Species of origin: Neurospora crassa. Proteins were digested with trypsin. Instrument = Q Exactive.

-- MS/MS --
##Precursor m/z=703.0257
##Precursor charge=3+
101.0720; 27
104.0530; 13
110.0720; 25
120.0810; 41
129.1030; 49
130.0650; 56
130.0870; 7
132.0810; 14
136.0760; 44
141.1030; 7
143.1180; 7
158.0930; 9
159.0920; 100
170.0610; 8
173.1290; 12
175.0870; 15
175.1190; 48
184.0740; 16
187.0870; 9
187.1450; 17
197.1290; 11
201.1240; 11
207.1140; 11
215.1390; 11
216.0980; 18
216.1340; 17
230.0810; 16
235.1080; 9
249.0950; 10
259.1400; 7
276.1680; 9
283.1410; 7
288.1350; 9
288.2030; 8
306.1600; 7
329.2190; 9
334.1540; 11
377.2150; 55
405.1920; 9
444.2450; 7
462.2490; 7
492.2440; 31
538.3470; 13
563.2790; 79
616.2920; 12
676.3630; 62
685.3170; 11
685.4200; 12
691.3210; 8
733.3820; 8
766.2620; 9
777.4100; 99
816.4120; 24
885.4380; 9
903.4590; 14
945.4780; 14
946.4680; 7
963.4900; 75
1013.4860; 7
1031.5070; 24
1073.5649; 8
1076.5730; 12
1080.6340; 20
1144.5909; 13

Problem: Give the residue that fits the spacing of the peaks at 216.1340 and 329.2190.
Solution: Between the peaks lies a gap of 113.0850, matching leucine or isoleucine (L/I), for which the residue mass is 113.0841.

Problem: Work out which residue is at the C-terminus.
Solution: Arginine (R)

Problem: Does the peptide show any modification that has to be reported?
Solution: Nope.

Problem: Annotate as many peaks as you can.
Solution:
m/z 101.0720: imm. Q
m/z 158.0930: y1-NH3
m/z 159.0920: imm. W
m/z 173.1290: internal SL-CO
m/z 175.1190: y1
m/z 187.1450: internal TL-CO
m/z 197.1290: internal TL-H2O
m/z 201.1240: internal SL
m/z 215.1390: internal TL
m/z 216.0980: internal SQ
m/z 216.1340: b2
m/z 259.1400: y2-NH3
m/z 276.1680: y2
m/z 288.1350: internal WT
m/z 329.2190: b3
m/z 377.2150: y3
m/z 444.2450: b4
m/z 492.2440: y4
m/z 563.2790: y5
m/z 616.2920: b6
m/z 676.3630: y6
m/z 685.3170: b7-H2O
m/z 777.4100: y7
m/z 816.4120: b8
m/z 885.4380: b9-H2O
m/z 945.4780: y8-H2O
m/z 946.4680: y17++
m/z 963.4900: y8
m/z 1013.4860: b10-H2O
m/z 1031.5070: b10
m/z 1076.5730: y9
m/z 1144.5909: b11

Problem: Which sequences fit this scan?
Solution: SKLDGDSLSQIWTLADTTR (99%)

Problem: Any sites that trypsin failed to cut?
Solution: The chain stayed uncut after K2, which makes 1.

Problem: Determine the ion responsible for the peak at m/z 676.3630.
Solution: Assignment for m/z 676.3630: y6, i.e. the last 6 residues (LADTTR), charge 1+.

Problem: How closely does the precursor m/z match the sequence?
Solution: m/z calculated: 703.0270. Resulting error: -1.9 ppm.

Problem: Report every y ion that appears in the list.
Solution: y1, y2, y3, y4, y5, y6, y7, y8, y9 and y17.